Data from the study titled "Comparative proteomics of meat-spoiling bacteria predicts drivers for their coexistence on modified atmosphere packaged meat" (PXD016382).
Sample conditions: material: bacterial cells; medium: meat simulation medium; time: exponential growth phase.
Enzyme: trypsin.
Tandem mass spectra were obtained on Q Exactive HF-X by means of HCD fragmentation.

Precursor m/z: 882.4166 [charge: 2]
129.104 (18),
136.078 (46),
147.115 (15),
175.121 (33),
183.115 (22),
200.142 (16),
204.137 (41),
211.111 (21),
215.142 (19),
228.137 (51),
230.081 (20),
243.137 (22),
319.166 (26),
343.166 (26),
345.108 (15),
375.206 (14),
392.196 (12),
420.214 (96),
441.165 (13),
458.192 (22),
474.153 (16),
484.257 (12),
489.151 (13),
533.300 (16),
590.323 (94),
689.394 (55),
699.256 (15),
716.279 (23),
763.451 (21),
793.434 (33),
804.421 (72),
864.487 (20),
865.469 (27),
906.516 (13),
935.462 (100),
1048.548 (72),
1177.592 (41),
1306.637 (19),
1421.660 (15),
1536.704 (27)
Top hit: LNDDEELMDVGITDGK
Confidence: 99%
PTMs: none; Calculated monoisotopic mass: 1762.7931 Da; Cleavages seen: 14 of 15; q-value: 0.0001; Species: Carnobacterium maltaromaticum; Measured neutral mass: 1762.819 Da; Order not shown by the fragments: L1-N2
What each peak is: y9 (935.462), y4 (420.214), y6 (590.323), y8 (804.421), y10 (1048.548), y7 (689.394), b2 (228.137), y11 (1177.592), y2 (204.137), y14 (1536.704), b3 (343.166), y3 (319.166), b6 (716.279), internal-EL (243.137), b4 (458.192), b2-NH3 (211.111), internal-ND (230.081), y12 (1306.637), internal-IT (215.142), y1-H2O (129.104), a2 (200.142), y5 (533.300), internal-NDDE (474.153), y1 (147.115), internal-NDD (345.108), y13 (1421.660), b6-NH3 (699.256), b4-NH3 (441.165), internal-DDEE (489.151)